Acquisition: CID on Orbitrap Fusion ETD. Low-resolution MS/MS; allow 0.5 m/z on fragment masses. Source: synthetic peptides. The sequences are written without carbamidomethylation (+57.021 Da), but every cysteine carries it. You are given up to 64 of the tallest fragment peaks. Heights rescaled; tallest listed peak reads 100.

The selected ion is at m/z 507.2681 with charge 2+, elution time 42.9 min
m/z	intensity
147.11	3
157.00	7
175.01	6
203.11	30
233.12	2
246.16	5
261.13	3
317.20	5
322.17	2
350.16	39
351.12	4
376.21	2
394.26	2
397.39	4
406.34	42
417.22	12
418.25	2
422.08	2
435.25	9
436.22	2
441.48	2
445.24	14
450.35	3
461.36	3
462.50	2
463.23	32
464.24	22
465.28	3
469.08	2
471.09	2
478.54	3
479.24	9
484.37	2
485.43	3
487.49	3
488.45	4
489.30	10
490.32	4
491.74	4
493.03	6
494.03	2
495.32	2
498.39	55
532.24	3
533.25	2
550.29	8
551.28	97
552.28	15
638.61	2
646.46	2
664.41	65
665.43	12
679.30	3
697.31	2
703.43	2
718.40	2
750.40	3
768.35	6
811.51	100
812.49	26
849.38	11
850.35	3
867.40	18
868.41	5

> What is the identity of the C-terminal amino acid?
K = lysine.

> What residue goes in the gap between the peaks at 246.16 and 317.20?
Delta = 71.04; match: alanine (A) (residue mass 71.04).

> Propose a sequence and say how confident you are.
FDSLFSAVK (confidence 0.99)

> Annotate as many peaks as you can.
147.11 [y1], 203.11 [y4++], 246.16 [y2], 317.20 [y3], 322.17 [a3], 350.16 [b3], 351.12 [b3 iso1], 435.25 [a4], 445.24 [b4-H2O], 463.23 [b4], 498.39 [precursor-H2O++], 551.28 [y5], 552.28 [y5 iso1], 664.41 [y6], 665.43 [y6 iso1], 679.30 [b6-H2O], 697.31 [b6], 750.40 [b7-H2O], 768.35 [b7], 849.38 [b8-H2O], 850.35 [b8-H2O iso1], 867.40 [b8], 868.41 [b8 iso1]